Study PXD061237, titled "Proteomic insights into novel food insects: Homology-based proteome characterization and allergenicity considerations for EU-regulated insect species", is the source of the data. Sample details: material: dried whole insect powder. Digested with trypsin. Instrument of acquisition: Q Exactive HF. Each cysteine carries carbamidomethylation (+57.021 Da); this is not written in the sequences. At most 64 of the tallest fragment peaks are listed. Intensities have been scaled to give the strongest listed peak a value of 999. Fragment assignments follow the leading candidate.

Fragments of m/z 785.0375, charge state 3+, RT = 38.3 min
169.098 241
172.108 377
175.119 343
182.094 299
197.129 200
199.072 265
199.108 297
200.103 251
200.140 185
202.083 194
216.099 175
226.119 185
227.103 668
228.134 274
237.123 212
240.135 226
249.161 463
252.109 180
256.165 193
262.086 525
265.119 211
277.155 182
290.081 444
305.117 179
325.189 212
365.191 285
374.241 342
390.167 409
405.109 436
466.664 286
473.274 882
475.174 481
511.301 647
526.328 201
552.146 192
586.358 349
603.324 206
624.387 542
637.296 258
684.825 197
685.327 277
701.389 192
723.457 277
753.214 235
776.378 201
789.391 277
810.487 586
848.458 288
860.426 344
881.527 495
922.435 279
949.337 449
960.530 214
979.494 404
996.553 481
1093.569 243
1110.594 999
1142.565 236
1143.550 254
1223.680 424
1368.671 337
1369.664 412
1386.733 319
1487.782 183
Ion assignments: 1110.594 y10+, 511.301 y4+, 810.487 y7+, 624.387 y5+, 262.086 a2+, 881.527 y8+, 996.553 y9+, 949.337 b8-H2O+, 290.081 b2+, 405.109 b3+, 1223.680 y11+, 374.241 y3+, 1386.733 y12+, 723.457 y6+, 1093.569 y10-NH3+, 753.214 b6+, 552.146 b4+, 1487.782 y13+
Suggested sequence: CEDM[Oxidation]SNLTYLNDASVLHNLK [confident]
Modified residues: oxidation on M4 | Molecular formula: C98H157N27O36S2 | Monoisotopic mass: 2352.0726 Da | Error: +7.7 ppm | Intensity explained: 37% | Bond coverage: 15 of 19 | Observed mass: 2352.091 Da | Residues the ladder does not order: C1-E2, S5-N6, N18-K20